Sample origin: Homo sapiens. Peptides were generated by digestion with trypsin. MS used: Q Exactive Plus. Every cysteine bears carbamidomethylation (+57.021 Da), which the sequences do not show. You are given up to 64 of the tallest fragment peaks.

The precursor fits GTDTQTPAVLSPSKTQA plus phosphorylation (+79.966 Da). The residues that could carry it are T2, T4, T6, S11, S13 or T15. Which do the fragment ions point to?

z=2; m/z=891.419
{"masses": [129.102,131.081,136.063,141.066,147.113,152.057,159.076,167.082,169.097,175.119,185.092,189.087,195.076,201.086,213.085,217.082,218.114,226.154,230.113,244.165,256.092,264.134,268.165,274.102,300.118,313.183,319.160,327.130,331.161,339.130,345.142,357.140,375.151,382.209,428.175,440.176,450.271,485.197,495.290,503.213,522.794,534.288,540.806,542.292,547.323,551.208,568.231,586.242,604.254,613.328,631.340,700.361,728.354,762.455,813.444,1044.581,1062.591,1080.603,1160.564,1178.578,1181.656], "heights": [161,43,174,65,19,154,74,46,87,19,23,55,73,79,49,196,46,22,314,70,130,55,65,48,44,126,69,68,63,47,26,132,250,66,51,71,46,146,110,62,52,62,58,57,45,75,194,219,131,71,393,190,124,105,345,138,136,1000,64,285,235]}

The modification is assigned to S11: GTDTQTPAVLS[Phospho]PSKTQA. Modification at S11 explains y5+ at 534.288 and y6+ at 631.340; modification at S13 does not. Putting the modification on S11 matches y3+ at 319.160, y5+ at 534.288 and y6+ at 631.340; putting it on T15 does not. b6+ at 604.254 and y11+ at 1178.578 can be explained by S11 but not by T6.

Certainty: 0.99
Peak labels: 131.081 a2+, 141.066 b2-H2O+, 159.076 b2+, 167.082 int. PS-H2O, 169.097 int. PA, 185.092 int. PS, 189.087 int. TD-CO, 201.086 y2-NH3+, 217.082 int. TD, 218.114 y2+, 230.113 int. TQ, 256.092 b3-H2O+, 268.165 int. PAV, 274.102 b3+, 319.160 y3+, 327.130 int. DTQ-H2O, 331.161 int. TQT, 345.142 int. DTQ, 357.140 b4-H2O+, 375.151 b4+, 485.197 b5-H2O+, 503.213 b5+, 534.288 y5+, 540.806 y11-H3PO4++, 542.292 int. PSKTQ, 586.242 b6-H2O+, 604.254 b6+, 613.328 y6-H2O+, 631.340 y6+, 700.361 y7-H3PO4+, 813.444 y8-H3PO4+, 1080.603 y11-H3PO4+, 1160.564 y11-H2O+, 1178.578 y11+, 1181.656 y12-H3PO4+